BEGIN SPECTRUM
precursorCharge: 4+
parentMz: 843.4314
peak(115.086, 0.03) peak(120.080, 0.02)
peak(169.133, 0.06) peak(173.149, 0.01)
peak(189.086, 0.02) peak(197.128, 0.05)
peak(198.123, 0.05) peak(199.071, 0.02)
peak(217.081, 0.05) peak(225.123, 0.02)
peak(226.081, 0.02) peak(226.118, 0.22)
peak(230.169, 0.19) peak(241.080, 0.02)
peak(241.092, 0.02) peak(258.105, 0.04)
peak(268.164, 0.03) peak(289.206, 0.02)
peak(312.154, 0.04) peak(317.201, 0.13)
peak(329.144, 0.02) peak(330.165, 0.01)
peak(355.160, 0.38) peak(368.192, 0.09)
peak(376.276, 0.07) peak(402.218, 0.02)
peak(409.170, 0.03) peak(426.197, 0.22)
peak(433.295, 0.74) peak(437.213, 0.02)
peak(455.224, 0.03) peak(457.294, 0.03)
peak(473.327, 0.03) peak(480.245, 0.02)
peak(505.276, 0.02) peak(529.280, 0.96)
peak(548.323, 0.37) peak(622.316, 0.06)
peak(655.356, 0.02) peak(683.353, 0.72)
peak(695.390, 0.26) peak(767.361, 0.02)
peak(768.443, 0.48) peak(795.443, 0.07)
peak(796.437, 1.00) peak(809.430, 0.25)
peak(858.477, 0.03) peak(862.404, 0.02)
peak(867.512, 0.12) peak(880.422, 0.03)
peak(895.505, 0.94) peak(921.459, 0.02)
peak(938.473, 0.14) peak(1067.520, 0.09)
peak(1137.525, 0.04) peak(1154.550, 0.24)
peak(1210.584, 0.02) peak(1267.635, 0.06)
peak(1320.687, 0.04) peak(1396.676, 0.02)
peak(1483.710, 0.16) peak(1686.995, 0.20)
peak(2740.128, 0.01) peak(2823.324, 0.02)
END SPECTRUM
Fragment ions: 376.28 is y1, 433.30 is y2, 548.32 is y3, 695.39 is y4, 809.43 is y5, 938.47 is y6, 1067.52 is y7, 1154.55 is y8, 1267.64 is y9, 1396.68 is y10, 1483.71 is y11, 317.20 is b1, 529.28 is b3, 683.35 is b5, 796.44 is b6, 895.51 is b7, 1320.69 is b11, 1137.53 is y8-17, 289.21 is a1, 655.36 is a5, 768.44 is a6, 867.51 is a7, 169.13 is internal VP-28, 189.09 is internal SE-28, 197.13 is internal VP, 198.12 is internal PQ-28, 199.07 is internal SE-18, 217.08 is internal SE, 226.12 is internal PQ, 268.16 is internal PGI, 312.15 is internal LSE-18, 329.14 is internal QEA, 330.17 is internal LSE, 355.16 is internal PQE, 368.19 is internal PVGN, 426.20 is internal PQEA, 455.22 is internal PVGNS, 480.25 is internal PDPGI, 622.32 is internal PQEAPV, 120.08 is Imm-F, 230.17 is intact tag
Assignment: (+229.16)-SPDPGIVPQEAPVGNSLSELSEENFDGK(+229.16)
Confidence: 99%
Modifications: a TMT 6/10/11-plex tag on the N-terminus and a TMT 6/10/11-plex tag on K28
Theoretical neutral mass: 3369.6982 Da
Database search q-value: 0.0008
Measured neutral mass: 3369.696 Da
Order not fixed by the main ion series: P2-D3, P4-G5, P8-A11, P12-L17

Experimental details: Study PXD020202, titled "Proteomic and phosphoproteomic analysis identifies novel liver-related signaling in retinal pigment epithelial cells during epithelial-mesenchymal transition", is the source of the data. organism=Homo sapiens. Experimental condition: strain: hiPSC-derived retinal pigment epithelium (from IMR-90 fibroblast iPSCs); material: cells. Protein cleavage by trypsin. Source instrument: Q Exactive. Where isotope peaks gave a fragment's charge, it was converted to its singly charged m/z.